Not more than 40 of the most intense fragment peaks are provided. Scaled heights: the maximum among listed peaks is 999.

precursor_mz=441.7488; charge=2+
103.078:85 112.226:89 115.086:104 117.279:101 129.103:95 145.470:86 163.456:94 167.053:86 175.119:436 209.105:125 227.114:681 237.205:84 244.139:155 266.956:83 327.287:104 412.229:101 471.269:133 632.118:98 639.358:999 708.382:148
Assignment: SRPAPAQR
Reliability: 0.90
Close rivals: -
PTMs: none
Formula: C36H63N15O11
Calculated monoisotopic mass: 881.4831 Da
Precursor error: -0.1 ppm
Cleavages seen: 3 of 7
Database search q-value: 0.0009
Organism: Homo sapiens
Order taken from the database: S1-R2, P3-A4, P5-Q7
Assigned peaks: 175.119 y1 | 227.114 b2-NH3 | 244.139 b2 | 412.229 b4 | 471.269 y4 | 639.358 y6 | 708.382 b7

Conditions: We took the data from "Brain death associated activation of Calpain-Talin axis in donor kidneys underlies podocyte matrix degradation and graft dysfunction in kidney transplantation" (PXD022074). This one is from Homo sapiens. Sample conditions: run type: fraction series; material: kidney cortex biopsy, pooled; fraction: gel slice 03. Digestion: trypsin. Analysis was carried out on Q Exactive HF.